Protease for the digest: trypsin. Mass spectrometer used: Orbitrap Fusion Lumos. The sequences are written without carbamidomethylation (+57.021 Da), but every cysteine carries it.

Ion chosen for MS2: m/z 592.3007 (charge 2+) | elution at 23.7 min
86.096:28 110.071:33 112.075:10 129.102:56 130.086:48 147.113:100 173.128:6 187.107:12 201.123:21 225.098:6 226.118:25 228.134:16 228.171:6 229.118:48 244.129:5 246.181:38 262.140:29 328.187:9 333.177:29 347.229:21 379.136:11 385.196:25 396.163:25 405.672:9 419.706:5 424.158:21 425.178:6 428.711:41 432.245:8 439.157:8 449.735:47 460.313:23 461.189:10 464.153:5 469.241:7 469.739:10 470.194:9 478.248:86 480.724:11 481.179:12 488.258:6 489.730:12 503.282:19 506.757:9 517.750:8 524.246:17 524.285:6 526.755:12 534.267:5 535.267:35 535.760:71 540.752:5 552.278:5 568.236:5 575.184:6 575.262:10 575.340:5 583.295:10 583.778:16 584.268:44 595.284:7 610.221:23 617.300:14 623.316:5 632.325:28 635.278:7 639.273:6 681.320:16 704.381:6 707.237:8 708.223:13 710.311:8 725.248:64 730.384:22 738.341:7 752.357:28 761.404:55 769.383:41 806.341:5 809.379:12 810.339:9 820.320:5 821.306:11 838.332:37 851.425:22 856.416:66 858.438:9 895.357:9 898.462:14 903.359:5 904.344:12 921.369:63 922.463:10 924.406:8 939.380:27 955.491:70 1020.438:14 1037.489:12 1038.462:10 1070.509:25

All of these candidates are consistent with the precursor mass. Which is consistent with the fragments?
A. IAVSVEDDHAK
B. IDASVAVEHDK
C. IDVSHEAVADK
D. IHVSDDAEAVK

Option C.

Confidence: 0.99
Fragment ions: 147.113 -> y1, 262.140 -> y2, 333.177 -> y3, 432.245 -> y4, 503.282 -> y5, 632.325 -> y6, 769.383 -> y7, 385.196 -> y7 2+, 856.416 -> y8, 428.711 -> y8 2+, 955.491 -> y9, 478.248 -> y9 2+, 1070.509 -> y10, 535.760 -> y10 2+, 229.118 -> b2, 328.187 -> b3, 552.278 -> b5, 681.320 -> b6, 752.357 -> b7, 851.425 -> b8, 922.463 -> b9, 1037.489 -> b10, 129.102 -> y1-H2O, 130.086 -> y1-NH3, 244.129 -> y2-H2O, 419.706 -> y8-H2O 2+, 469.241 -> y9-H2O 2+, 526.755 -> y10-H2O 2+, 534.267 -> b5-H2O, 201.123 -> a2, 524.285 -> a5, 583.295 -> precursor-H2O 2+, 187.107 -> VS internal, 225.098 -> SH internal, 425.178 -> SHEA internal, 86.096 -> L/I immonium, 110.071 -> H immonium